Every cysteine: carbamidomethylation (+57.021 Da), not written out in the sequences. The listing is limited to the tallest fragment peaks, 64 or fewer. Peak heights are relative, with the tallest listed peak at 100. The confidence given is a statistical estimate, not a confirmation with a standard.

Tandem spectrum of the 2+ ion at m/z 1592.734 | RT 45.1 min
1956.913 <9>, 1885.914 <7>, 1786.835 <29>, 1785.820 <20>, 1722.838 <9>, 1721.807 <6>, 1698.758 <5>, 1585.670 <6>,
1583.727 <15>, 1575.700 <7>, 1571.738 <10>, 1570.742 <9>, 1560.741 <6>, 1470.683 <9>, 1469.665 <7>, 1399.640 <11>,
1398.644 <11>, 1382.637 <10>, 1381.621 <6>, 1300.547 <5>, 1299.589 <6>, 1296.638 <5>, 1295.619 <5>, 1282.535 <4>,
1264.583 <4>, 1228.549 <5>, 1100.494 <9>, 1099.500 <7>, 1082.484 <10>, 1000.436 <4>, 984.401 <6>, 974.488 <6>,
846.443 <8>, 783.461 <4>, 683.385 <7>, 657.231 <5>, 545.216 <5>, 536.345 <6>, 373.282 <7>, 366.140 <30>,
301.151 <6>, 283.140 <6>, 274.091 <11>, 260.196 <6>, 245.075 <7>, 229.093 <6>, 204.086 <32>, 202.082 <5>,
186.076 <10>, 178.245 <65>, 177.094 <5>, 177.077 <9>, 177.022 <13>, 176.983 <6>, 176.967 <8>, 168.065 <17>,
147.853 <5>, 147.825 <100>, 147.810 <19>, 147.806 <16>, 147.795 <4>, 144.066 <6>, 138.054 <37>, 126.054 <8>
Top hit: NSVDELNNNVEAVSQTSSSSFQ(+0.98)YM(+15.99)YLLK
Reliability: 50%
Not ruled out: NSVDELNNNVEAVSQ(+0.98)TSSSSFQYM(+15.99)YLLK (prob. 20%)
These differ only in where the modification sits.
Peaks accounted for, assuming the first:
1956.913 <9> y17, 1885.914 <7> y16, 1786.835 <29> y15, 1785.820 <20> unknown, 1722.838 <9> unknown, 1721.807 <6> unknown, 1698.758 <5> unknown, 1585.670 <6> unknown,
1583.727 <15> parent-H2O++, 1575.700 <7> unknown, 1571.738 <10> y13, 1570.742 <9> unknown, 1560.741 <6> parent-CH4SO++, 1470.683 <9> y12, 1469.665 <7> unknown, 1399.640 <11> b13 M+1,
1398.644 <11> b13, 1382.637 <10> unknown, 1381.621 <6> b13-NH3, 1300.547 <5> unknown, 1299.589 <6> b12, 1296.638 <5> y10, 1295.619 <5> unknown, 1282.535 <4> b12-NH3,
1264.583 <4> unknown, 1228.549 <5> b11, 1100.494 <9> unknown, 1099.500 <7> b10, 1082.484 <10> b10-NH3, 1000.436 <4> b9, 984.401 <6> unknown, 974.488 <6> unknown,
846.443 <8> y6, 783.461 <4> unknown, 683.385 <7> y5, 657.231 <5> unknown, 545.216 <5> b5, 536.345 <6> y4, 373.282 <7> y3, 366.140 <30> unknown,
301.151 <6> b3, 283.140 <6> b3-H2O, 274.091 <11> unknown, 260.196 <6> y2, 245.075 <7> unknown, 229.093 <6> unknown, 204.086 <32> unknown, 202.082 <5> b2,
186.076 <10> unknown, 178.245 <65> unknown, 177.094 <5> unknown, 177.077 <9> unknown, 177.022 <13> unknown, 176.983 <6> unknown, 176.967 <8> unknown, 168.065 <17> unknown,
147.853 <5> unknown, 147.825 <100> unknown, 147.810 <19> unknown, 147.806 <16> unknown, 147.795 <4> unknown, 144.066 <6> unknown, 138.054 <37> unknown, 126.054 <8> unknown

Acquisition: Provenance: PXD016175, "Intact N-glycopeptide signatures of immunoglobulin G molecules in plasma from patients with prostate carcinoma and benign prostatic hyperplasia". Sample conditions: organism: Homo sapiens; material: blood plasma, purified IgG; clinical group: prostate carcinoma; extract: HILIC N-glycopeptide enrichment. Protease used: trypsin. Acquisition: HCD on Orbitrap Fusion Lumos.